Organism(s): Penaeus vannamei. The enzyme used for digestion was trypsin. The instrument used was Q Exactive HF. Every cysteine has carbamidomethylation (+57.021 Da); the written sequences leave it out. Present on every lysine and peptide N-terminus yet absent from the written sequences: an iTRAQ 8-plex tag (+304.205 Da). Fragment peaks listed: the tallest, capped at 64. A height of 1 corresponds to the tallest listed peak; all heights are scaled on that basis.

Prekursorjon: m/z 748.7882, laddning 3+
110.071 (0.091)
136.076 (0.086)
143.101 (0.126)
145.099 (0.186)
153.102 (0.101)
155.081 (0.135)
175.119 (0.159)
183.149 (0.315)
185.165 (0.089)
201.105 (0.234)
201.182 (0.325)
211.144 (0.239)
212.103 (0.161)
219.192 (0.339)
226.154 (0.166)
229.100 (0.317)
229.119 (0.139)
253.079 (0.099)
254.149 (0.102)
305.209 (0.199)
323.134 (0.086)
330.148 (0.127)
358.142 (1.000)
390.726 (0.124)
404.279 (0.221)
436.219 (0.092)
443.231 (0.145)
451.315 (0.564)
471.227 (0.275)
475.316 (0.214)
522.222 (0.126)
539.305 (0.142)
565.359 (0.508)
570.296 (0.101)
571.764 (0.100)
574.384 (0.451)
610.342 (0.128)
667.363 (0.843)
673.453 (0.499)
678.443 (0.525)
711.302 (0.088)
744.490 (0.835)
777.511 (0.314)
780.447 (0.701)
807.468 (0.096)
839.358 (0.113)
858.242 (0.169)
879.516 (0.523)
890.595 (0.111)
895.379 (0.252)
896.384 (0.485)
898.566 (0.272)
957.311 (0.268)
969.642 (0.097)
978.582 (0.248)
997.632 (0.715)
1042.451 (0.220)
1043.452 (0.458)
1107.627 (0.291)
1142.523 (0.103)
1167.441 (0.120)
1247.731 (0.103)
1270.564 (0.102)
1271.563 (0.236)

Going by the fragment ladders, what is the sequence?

In neutral form, the 3+ precursor at m/z 748.7882 has a mass of 2243.343 Da.

y ladder, starting at 19.018 for water plus a proton, read from the C-terminus:
y1 451.315: +432.297 = K(+304.21)
y2 565.359: +114.044 = N
y3 678.443: +113.084 = L/I
y4 777.511: +99.068 = V
y5 890.595: +113.084 = L/I
y(n) 1247.731: +357.136 = a gap, left open
Gap between the last y ion and the whole peptide (MH+): 996.62 = a gap, left open

Reading from the N-terminal end, the b series starts at a proton (1.007):
b1 404.279: +403.272 = V with the terminal +304.21
b2 475.316: +71.037 = A
b3 574.384: +99.068 = V
b4 673.453: +99.069 = V
b5 744.490: +71.037 = A
b7 898.566: +154.076 = a gap, perhaps G + P
b8 997.632: +99.066 = V

Putting the steps together: VAVVA[154.076]V[357.136]LVLNK. This is not a full sequence. L is written for L/I.

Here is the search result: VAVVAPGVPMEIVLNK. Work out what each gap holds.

154.076: PG, 154.074 by calculation
357.136: PME, 357.136 by calculation
The peptide's calculated mass is 2243.354 Da.

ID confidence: 99%
Annotated peaks:
ion	m/z
y_1	451.315
y_2	565.359
y_3	678.443
y_4	777.511
y_5	890.595
y_8	1247.731
b_1	404.279
b_2	475.316
b_3	574.384
b_4	673.453
b_5	744.490
b_7	898.566
b_8	997.632
a_8	969.642
internal PGV	254.149
internal PME	358.142
internal PMEI	471.227
internal PMEIV	570.296